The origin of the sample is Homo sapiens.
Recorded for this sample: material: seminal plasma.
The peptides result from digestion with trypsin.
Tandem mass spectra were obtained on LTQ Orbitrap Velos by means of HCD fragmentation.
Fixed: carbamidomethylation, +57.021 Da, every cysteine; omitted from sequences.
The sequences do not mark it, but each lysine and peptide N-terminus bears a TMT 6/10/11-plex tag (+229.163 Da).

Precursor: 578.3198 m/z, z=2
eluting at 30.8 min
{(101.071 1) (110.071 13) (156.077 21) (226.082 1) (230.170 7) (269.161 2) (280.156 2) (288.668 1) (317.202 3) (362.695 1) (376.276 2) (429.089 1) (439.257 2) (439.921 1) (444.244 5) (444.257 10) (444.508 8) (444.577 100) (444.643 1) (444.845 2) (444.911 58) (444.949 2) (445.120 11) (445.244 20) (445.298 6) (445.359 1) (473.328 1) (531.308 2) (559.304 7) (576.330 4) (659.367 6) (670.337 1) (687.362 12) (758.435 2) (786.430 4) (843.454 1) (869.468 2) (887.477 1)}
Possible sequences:
1. SQNQVTIH, probability 0.99
Molecular formula: C46[13C]4H83N14[15N]O16
Theoretical neutral mass: 1154.6247 Da
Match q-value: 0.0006
From protein: Semenogelin-2 (SEMG2, Q02383)
Location: 326-333
Neutral mass: 1154.625 Da
Peptide ends: one end was not made by the enzyme
Fragment matches:
156.077 y1
269.161 y2
317.202 b1
559.304 b3
687.362 b4
786.430 b5
887.477 b6
670.337 b4-NH3
869.468 b6-H2O
531.308 a3
659.367 a4
758.435 a5
101.071 imm. Q
110.071 imm. H
230.170 whole tag